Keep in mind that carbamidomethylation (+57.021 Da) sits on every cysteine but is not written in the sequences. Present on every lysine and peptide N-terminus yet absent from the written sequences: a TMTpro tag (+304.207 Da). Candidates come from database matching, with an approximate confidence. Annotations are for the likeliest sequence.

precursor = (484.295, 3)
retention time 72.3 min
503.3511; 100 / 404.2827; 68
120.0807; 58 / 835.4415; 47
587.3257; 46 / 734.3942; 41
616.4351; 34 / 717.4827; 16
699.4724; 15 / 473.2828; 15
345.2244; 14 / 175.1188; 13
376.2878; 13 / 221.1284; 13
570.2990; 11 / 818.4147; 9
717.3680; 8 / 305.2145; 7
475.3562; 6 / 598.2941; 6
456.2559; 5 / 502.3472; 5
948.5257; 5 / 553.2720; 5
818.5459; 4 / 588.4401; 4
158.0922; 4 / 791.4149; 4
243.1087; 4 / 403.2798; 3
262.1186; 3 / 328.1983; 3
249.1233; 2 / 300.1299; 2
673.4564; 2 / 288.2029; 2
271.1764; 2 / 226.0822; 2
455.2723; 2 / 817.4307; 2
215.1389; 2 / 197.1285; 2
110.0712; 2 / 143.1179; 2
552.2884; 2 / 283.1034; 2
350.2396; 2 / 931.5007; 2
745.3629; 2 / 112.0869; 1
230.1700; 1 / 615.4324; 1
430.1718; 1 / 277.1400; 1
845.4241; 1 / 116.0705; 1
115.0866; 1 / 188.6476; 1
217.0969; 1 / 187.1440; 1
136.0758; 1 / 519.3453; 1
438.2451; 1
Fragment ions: 175.1188 (y1 +R), 288.2029 (y2 +L), 345.2244 (y3 +G), 473.2828 (y4 +Q), 587.3257 (y5 +N), 734.3942 (y6 +F), 835.4415 (y7 +T), 948.5257 (y8 +I), 404.2827 (b1 +V), 503.3511 (b2 +V), 616.4351 (b3 +I), 717.4827 (b4 +T), 158.0922 (y1-NH3), 271.1764 (y2-NH3), 328.1983 (y3-NH3), 455.2723 (y4-H2O), 456.2559 (y4-NH3), 570.2990 (y5-NH3), 717.3680 (y6-NH3), 817.4307 (y7-H2O), 818.4147 (y7-NH3), 931.5007 (y8-NH3), 699.4724 (b4-H2O), 376.2878 (a1), 475.3562 (a2), 588.4401 (a3), 187.1440 (int(IT-CO)), 197.1285 (int(IT-H2O)), 215.1389 (int(IT)), 221.1284 (int(TF-CO)), 243.1087 (int(NQ)), 249.1233 (int(TF)), 262.1186 (int(FN)), 300.1299 (int(NQG)), 112.0869 (imm R-NH3), 120.0807 (imm F), 305.2145 (intact tag)
Best hit: VVITFNQGLR
Match confidence: high, 99%
Matched intensity: 91%; Bonds covered: 9 of 9; Measured neutral mass: 1449.863 Da; Order not fixed by the main ion series: none

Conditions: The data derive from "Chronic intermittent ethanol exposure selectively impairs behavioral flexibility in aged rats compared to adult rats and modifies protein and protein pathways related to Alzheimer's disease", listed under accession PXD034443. The analysed material came from Rattus norvegicus. Experimental condition: material: hippocampus; time: young adult (8 weeks old at start); tmt mix: ethanol gavage and water gavage rats; fraction: 18. Proteolytic enzyme: trypsin. The instrument used was Q Exactive HF.